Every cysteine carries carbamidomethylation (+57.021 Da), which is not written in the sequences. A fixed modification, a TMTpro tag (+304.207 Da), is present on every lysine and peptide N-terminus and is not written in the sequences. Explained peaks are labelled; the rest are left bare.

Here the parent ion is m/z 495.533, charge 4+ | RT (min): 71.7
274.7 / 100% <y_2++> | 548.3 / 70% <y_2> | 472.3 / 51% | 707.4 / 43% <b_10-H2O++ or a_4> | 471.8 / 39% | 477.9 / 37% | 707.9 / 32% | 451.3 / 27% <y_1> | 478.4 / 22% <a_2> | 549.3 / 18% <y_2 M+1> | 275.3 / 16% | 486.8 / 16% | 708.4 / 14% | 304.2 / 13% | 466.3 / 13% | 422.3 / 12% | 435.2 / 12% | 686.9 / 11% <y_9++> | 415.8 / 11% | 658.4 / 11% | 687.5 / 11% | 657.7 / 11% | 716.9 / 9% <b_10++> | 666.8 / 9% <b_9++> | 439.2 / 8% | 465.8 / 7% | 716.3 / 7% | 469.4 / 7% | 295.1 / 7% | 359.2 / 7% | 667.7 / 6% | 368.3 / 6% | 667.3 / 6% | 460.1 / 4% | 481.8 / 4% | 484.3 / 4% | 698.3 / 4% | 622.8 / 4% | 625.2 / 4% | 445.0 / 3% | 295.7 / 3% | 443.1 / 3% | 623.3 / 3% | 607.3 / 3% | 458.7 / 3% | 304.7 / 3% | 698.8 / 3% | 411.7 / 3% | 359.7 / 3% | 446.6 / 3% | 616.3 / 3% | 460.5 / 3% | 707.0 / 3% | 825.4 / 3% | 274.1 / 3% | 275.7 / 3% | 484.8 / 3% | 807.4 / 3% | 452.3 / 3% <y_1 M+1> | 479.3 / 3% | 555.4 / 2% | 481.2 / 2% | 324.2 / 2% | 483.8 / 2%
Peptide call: NSTQSYFVTVPK
Est. probability: 90%
Chemical formula: C78[13C]14H145N17[15N]4O26 | Backbone bonds with an ion: 4 of 11 | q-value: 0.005 | Protein match: Outer membrane stress sensor protease DegS (KY5_2774, A0A291Q840) | Position in protein: 787-798 | Neutral mass: 1978.103 Da

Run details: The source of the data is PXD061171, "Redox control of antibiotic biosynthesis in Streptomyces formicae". Organism(s): Streptomyces formicae. Recorded for this sample: material: whole-cell biomass; medium: SFM agar; time: 5 days growth. The peptides come from proteins digested with trypsin. Spectra from Orbitrap Eclipse, fragmentation method CID. Fragment masses are of low resolution, good to about 0.5 m/z.